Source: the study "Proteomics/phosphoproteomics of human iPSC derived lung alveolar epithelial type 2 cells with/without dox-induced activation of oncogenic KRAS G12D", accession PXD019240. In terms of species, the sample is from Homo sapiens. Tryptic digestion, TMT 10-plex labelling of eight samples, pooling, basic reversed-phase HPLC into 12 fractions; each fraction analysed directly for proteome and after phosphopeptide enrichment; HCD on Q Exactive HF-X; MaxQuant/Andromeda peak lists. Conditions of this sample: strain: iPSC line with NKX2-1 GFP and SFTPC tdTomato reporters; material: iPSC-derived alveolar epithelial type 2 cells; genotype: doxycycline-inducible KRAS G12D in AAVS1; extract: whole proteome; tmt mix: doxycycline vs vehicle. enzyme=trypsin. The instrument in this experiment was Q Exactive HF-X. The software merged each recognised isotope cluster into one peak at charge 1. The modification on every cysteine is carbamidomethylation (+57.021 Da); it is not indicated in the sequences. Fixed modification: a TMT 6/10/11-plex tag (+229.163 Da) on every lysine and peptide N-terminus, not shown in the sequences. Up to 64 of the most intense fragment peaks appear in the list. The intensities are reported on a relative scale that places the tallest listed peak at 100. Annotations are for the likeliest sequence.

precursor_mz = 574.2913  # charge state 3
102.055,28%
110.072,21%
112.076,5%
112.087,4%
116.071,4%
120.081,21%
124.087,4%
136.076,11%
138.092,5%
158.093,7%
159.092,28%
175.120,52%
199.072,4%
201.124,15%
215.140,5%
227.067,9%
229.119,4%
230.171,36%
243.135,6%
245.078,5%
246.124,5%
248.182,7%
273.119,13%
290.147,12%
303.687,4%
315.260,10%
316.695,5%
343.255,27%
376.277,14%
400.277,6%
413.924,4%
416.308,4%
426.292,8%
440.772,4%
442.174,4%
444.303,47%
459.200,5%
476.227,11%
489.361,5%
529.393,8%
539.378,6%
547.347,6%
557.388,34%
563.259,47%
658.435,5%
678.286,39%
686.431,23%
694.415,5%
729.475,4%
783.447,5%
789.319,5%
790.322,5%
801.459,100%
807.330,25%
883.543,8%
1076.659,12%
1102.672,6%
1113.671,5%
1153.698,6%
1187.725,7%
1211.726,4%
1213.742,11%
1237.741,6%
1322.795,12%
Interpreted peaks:
175.120: y1 +R
290.147: y2 +D
476.227: y3 +W
563.259: y4 +S
678.286: y5 +D
807.330: y6 +E
343.255: b1 +L
444.303: b2 +T
557.388: b3 +L
686.431: b4 +E
801.459: b5 +D
158.093: y1-NH3
273.119: y2-NH3
459.200: y3-NH3
789.319: y6-H2O
426.292: b2-H2O
539.378: b3-H2O
783.447: b5-H2O
315.260: a1
416.308: a2
529.393: a3
658.435: a4
201.124: internal DL-CO
215.140: internal TL
227.067: internal ED-H2O
229.119: internal DL
243.135: internal LE
245.078: internal ED
102.055: immonium E
112.087: immonium R-NH3
159.092: immonium W
230.171: cleaved tag
Call: LTLEDLEDSWDR
Confidence: very high, 99%
Also possible: none
Precursor error: +0.1 ppm
Intensity explained: 73%
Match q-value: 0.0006
Protein match: Pre-mRNA-processing-splicing factor 8 (PRPF8, Q6P2Q9)
Protein positions: 1403-1414
Organism: Homo sapiens
Order not fixed by the main ion series: none